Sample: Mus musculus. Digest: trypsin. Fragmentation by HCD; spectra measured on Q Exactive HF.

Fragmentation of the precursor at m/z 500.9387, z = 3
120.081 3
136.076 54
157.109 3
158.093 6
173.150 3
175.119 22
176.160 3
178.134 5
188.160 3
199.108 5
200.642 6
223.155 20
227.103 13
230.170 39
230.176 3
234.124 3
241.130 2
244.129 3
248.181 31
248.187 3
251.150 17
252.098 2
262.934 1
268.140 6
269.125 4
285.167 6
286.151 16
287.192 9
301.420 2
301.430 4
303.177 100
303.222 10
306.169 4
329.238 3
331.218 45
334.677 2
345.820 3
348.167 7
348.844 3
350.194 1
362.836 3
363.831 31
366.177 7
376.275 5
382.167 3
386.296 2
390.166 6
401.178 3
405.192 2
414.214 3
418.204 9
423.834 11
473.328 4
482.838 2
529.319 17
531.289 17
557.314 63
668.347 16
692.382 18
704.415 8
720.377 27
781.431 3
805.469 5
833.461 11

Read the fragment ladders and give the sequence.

The precursor's neutral mass is 1499.794 Da, given m/z 500.9387 and charge 3+.

We read the y series from the C-terminus, starting from water plus a proton (19.018):
y1 175.119: +156.101 = R
y2 303.177: +128.058 = Q
y3 418.204: +115.027 = D
y4 531.289: +113.085 = L/I
y5 668.347: +137.058 = H
y6 781.431: +113.084 = L/I
Step from the final y ion to the whole peptide (MH+): 719.37 = a gap, left open

b ladder (N-terminus first), start = proton (1.007):
b1 331.218: +330.211 = T with the terminal +229.16
b3 557.314: +226.096 = possibly E + P
b4 720.377: +163.063 = Y
b5 833.461: +113.084 = L/I

Reading, N- to C-terminus: [TMT6plex]-T[gap 226.096]YLHLDQR (unresolved stretches are given as masses). Leu and Ile weigh the same, so both are written L.

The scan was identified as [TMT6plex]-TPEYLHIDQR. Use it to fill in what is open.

PE accounts for the 226.096 gap (calc. 226.095).
Calculated mass 1499.794 Da; observed 1499.794 Da.

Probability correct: 0.99
Interpreted peaks: 136.076 Imm-Y; 157.109 y1-H2O+; 158.093 y1-NH3+; 175.119 y1+; 199.108 internal PE-CO; 223.155 internal LH-CO; 227.103 internal PE; 230.170 tag ion; 251.150 internal LH; 285.167 y2-H2O+; 286.151 y2-NH3+; 303.177 y2+; 303.222 a1+; 331.218 b1+; 334.677 y5++; 366.177 internal HID; 390.166 internal PEY; 401.178 y3-NH3+; 414.214 internal YLH; 418.204 y3+; 529.319 a3+; 531.289 y4+; 557.314 b3+; 668.347 y5+; 692.382 a4+; 720.377 b4+; 781.431 y6+; 805.469 a5+; 833.461 b5+